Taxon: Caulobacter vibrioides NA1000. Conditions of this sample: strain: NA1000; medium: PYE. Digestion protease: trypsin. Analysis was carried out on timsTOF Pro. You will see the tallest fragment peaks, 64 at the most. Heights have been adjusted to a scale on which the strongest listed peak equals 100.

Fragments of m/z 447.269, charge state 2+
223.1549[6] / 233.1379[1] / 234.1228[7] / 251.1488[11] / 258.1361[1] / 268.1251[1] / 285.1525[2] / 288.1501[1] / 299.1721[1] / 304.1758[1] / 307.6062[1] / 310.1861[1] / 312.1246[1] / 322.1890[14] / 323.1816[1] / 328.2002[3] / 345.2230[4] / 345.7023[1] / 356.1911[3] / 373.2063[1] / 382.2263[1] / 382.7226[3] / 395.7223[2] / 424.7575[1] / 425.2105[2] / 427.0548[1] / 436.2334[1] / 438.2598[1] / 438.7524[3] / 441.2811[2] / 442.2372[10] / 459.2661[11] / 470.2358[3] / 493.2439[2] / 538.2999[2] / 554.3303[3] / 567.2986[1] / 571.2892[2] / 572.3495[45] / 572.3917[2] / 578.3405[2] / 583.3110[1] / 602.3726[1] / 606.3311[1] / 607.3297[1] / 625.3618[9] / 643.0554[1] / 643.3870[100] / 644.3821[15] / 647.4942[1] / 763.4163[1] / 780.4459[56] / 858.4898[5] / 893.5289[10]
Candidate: LHALNGLR [99%]
PTMs: none
Formula: C39H68N14O10
Theoretical neutral mass: 892.5243 Da
Bond coverage: 6 of 7
From protein: Carboxypeptidase G2 (CCNA_01677, A0A0H3C8N3)
Observed mass: 892.523 Da
Residues the ladder does not order: L7-R8
Annotated peaks:
223.1549 → a2
233.1379 → b2-H2O
251.1488 → b2
285.1525 → int(LNG)
299.1721 → int(ALN)
304.1758 → b3-H2O
322.1890 → b3
328.2002 → y3-NH3
345.2230 → y3
356.1911 → int(ALNG)
438.2598 → p-H2O^2
438.7524 → p-NH3^2
442.2372 → y4-NH3
459.2661 → y4
572.3495 → y5
578.3405 → a6
606.3311 → b6
643.3870 → y6
763.4163 → y7-NH3
780.4459 → y7
893.5289 → p